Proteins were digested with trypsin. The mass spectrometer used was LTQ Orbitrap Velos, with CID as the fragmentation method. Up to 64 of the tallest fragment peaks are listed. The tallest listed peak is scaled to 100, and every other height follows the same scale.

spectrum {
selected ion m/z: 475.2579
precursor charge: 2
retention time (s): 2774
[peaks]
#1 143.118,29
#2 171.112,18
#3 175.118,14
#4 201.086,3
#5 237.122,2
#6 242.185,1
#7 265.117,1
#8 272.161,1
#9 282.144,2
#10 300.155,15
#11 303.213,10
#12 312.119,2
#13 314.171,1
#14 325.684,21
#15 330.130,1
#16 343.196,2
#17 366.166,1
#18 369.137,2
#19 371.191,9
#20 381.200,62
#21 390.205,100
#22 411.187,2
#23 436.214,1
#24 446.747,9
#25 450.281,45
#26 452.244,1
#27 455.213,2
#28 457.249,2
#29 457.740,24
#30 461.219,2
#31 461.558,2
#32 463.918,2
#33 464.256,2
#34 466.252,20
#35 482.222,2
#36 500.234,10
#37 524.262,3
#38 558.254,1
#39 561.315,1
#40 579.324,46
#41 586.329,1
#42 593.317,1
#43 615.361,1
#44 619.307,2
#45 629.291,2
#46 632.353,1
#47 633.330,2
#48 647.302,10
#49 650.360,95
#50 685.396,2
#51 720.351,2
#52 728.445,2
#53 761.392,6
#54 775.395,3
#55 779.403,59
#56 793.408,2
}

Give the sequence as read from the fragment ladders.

Precursor m/z 475.2579 at 2+ works out to 948.501 Da neutral mass.

For the y series, read from the C-terminus and start from water plus a proton (19.018):
y1 175.118: +156.100 = R
y2 303.213: +128.095 = K
y3 450.281: +147.068 = F
y4 579.324: +129.043 = E
y5 650.360: +71.036 = A
y6 779.403: +129.043 = E
Beyond the last y ion, up to the whole peptide (MH+): 170.11 = a gap that may be A + V, or G + L/I (this step gives no order)

b-ion ladder, read starting at the N-terminus, from a single proton (1.007):
b2 171.112: +170.105 = a gap that may be A + V, or G + L/I (this step gives no order)
b3 300.155: +129.043 = E
b4 371.191: +71.036 = A
b5 500.234: +129.043 = E
b6 647.302: +147.068 = F
b7 775.395: +128.093 = K
The gap from the last b ion to the whole peptide (MH+, less water) is 156.10, which corresponds to R

Partial sequence: [170.105]EAEFKR.

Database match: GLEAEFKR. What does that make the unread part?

The gap of 170.105 is GL, calculated 170.106.
Its calculated mass is 948.503 Da, and the precursor gives 948.501.

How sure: 99%
Interpreted peaks: 143.118 [a2] | 171.112 [b2] | 175.118 [y1] | 201.086 [EA internal] | 272.161 [a3] | 282.144 [b3-H2O] | 300.155 [b3] | 303.213 [y2] | 312.119 [EAE-H2O internal] | 314.171 [LEA internal] | 325.684 [y5++] | 330.130 [EAE internal] | 343.196 [a4] | 371.191 [b4] | 381.200 [y6-H2O++] | 390.205 [y6++] | 446.747 [y7++] | 450.281 [y3] | 466.252 [prec-H2O++] | 482.222 [b5-H2O] | 500.234 [b5] | 561.315 [y4-H2O] | 579.324 [y4] | 619.307 [a6] | 629.291 [b6-H2O] | 632.353 [y5-H2O] | 633.330 [y5-NH3] | 647.302 [b6] | 650.360 [y5] | 761.392 [y6-H2O] | 775.395 [b7] | 779.403 [y6]